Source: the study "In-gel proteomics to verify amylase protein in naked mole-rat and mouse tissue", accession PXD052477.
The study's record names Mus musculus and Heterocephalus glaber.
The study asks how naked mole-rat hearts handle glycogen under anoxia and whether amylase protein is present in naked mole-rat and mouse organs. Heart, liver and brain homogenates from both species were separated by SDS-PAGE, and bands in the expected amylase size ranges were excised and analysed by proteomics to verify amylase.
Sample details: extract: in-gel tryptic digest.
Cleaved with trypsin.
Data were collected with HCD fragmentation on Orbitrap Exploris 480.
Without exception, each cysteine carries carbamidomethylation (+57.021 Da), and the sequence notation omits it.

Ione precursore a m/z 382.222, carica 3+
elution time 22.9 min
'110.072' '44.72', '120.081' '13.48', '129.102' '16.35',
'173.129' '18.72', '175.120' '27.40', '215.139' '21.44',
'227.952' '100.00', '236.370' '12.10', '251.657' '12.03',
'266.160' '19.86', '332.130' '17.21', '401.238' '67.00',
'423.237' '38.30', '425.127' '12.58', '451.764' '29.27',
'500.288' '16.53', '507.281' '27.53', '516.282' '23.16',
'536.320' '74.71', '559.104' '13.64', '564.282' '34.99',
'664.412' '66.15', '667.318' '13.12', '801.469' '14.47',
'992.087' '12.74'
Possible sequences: {"IETHKLTFR": "99%"}
Modified residues: none
Chemical formula: C52H85N15O14
Calculated mass: 1143.6400 Da
Intensity explained: 63%
Bond coverage: 7 of 8
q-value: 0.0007
Measured neutral mass: 1143.644 Da
Assigned peaks: 175.120 is y1, 423.237 is y3, 536.320 is y4, 664.412 is y5, 801.469 is y6, 401.238 is y6++, 451.764 is y7++, 516.282 is y8++, 507.281 is y8-H2O++, 215.139 is a2, 266.160 is int. HK, 110.072 is imm H, 120.081 is imm F